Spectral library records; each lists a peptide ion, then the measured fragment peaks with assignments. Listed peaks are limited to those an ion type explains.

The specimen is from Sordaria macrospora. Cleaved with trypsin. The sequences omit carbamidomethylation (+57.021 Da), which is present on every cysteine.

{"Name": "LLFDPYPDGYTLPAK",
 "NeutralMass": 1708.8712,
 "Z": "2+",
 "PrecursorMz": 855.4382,
 "MZ": [120.078,129.102,136.076,147.113,199.181,213.087,218.150,227.175,233.128,235.108,261.125,261.162,263.104,315.202,360.154,374.247,428.287,433.173,489.273,529.336,611.310,647.305,749.411,864.438,944.490,961.500,1124.547,1221.619,1222.622,1336.635],
 "rel_int": [0.17,0.02,0.12,0.05,0.90,0.04,0.05,0.66,0.31,0.03,0.17,0.02,0.06,0.39,0.02,0.04,0.07,0.04,0.11,0.06,0.04,0.12,0.21,0.04,0.02,1.00,0.06,0.60,0.65,0.07],
 "label": ["imm(F)","y1-H2O","imm(Y)","y1","a2","int DP","y2","b2","int PY-CO","int FD-CO","int PY","int LF","int FD","y3","int FDP","b3","y4","int YPDG","b4","y5","y11++","int PDGYTL","y7","y8","y9-NH3","y9","y10","y11","y11 iso1","y12"]}
Est. probability: 0.90

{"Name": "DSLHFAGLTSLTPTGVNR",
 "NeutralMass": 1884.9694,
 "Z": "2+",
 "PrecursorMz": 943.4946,
 "MZ": [175.119,251.150,257.140,285.134,289.163,298.141,356.174,425.214,435.202,445.253,453.209,572.281,582.268,600.278,626.325,643.350,653.309,671.315,726.390,728.339,744.399,785.919,841.422,842.457,857.481,885.979,924.459,934.491,934.981,1011.496,1029.500,1045.563,1124.574,1142.583,1158.646,1197.666,1198.641,1215.668,1225.618,1243.630,1268.689,1286.711,1433.778,1570.845],
 "rel_int": [0.05,0.02,0.03,0.08,0.03,0.03,0.02,0.18,0.03,0.02,0.50,0.15,0.03,0.35,0.06,0.35,0.04,0.24,0.02,0.16,0.19,0.17,0.13,0.02,0.09,0.02,0.08,0.07,0.03,0.03,0.01,0.48,0.07,0.03,0.16,0.02,0.01,0.83,0.06,0.08,0.02,1.00,0.77,0.06],
 "label": ["y1","int LH","int HF-CO","int HF","y2","b3-H2O","int HFA","a4","b4-H2O","y4","b4","a5","b5-H2O","b5","y6-NH3","y6","b6-H2O","b6","y7-H2O","b7","y7","y15++","b8","y16++","y8","y17++","b9-H2O","p-H2O++","p-NH3++","b10-H2O","b10","y10","b11-H2O","b11","y11","y12-H2O","y12-NH3","y12","b12-H2O","b12","y13-H2O","y13","y14","y15"]}
Est. probability: 0.99